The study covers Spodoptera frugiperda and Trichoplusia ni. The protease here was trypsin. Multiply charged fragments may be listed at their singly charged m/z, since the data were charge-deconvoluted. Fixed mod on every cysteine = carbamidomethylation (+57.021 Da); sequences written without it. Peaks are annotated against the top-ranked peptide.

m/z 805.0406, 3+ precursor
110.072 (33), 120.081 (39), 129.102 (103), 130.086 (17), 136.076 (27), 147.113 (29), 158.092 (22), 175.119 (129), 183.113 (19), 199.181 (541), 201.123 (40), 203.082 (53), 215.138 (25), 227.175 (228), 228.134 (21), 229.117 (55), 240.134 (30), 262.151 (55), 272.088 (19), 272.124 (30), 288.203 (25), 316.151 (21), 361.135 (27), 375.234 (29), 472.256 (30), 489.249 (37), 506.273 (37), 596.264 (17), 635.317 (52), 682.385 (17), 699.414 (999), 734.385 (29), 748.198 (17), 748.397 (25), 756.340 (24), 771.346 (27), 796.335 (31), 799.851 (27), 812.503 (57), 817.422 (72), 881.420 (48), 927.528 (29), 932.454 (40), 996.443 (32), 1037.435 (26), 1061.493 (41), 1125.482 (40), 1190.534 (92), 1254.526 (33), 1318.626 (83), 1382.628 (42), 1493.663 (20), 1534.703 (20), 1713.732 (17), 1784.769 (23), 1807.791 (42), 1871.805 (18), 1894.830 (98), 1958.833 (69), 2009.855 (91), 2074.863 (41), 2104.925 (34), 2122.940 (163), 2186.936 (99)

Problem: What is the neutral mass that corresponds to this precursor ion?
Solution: Taking the proton mass 1.00728 off the m/z and then multiplying by 3 gives 2412.100 Da.

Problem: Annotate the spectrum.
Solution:
  199.181 a2
  227.175 b2
  2122.940 y18-CH4SO
  175.119 y1
  2186.936 y18
  1894.830 y16-CH4SO
  1190.534 y9-CH4SO
  2009.855 y17-CH4SO
  1318.626 y10-CH4SO
  817.422 y6-CH4SO
  1958.833 y16
  635.317 y4
  881.420 y6
  1382.628 y10
  1807.791 y15-CH4SO
  1061.493 y8-CH4SO
  1125.482 y8
  932.454 y7-CH4SO
  489.249 y3-NH3
  506.273 y3
  1254.526 y9
  996.443 y7
  734.385 y5
  361.135 internal DSSA
  799.851 y12 2+
  1037.435 y17 2+
  288.203 y2
  756.340 y11 2+
  1784.769 y14
  158.092 y1-NH3
  316.151 internal LDS
  1493.663 y11-H2O
  1534.703 y12-CH4SO
  1871.805 y15
  682.385 b7-H2O
  1713.732 y13

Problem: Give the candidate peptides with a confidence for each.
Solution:
1. LILDSSADSEKEEDM(+15.99)VEW(+31.99)LR (0.90)

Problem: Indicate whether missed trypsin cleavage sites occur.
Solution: The number of missed sites is 1: after K11.

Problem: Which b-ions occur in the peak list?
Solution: b2.